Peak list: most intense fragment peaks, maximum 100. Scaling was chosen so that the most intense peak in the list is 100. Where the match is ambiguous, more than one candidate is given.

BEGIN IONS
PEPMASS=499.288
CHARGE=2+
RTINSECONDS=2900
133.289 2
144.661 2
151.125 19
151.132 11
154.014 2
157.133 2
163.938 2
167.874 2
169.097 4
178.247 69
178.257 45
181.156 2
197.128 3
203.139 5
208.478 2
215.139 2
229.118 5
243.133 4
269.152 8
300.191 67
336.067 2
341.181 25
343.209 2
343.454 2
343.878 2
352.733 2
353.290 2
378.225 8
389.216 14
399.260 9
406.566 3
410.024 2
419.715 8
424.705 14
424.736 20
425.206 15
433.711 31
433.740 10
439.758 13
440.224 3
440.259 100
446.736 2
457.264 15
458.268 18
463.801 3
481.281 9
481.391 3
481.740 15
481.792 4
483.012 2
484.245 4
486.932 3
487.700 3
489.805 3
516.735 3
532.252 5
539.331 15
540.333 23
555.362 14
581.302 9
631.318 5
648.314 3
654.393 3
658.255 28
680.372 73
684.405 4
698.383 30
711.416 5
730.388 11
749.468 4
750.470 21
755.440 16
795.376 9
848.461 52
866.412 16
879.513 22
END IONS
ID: ELAERVPAI [very strong, 99%]
PTMs: none; Molecular formula: C44H76N12O14; Theoretical neutral mass: 996.5604 Da; Intensity explained: 38%; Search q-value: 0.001; From protein: Condensin complex subunit 1 (NCAPD2, Q15021); Residues: 306-314; Taxon: Homo sapiens; Precursor neutral mass: 996.561 Da
Fragment assignments: b6-18 at 680.372; y3 at 300.191; b8-18 at 848.461; b6 at 698.383; b6-17(2+) at 341.181; b8-18(2+) at 424.736; y7 at 755.440; b4-18 at 425.206; b7-18(2+) at 389.216; y5 at 555.362; b8(2+) at 433.740; y4 at 399.260; b5-18 at 581.302; y7(2+) at 378.225; y2 at 203.139; y6 at 684.405; b2 at 243.133; a2 at 215.139
Apparently also in the isolation window: SVRPVPLEV [z=2] - b3 at 343.209; b4 at 440.259; y4 at 457.264; b5 at 539.331; b7 at 749.468

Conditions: Sample source (organism): Homo sapiens. Conditions of this sample: strain: JY cell line. Was there a digestion step? No, the peptides were measured without protease treatment. Fragmentation technique: CID.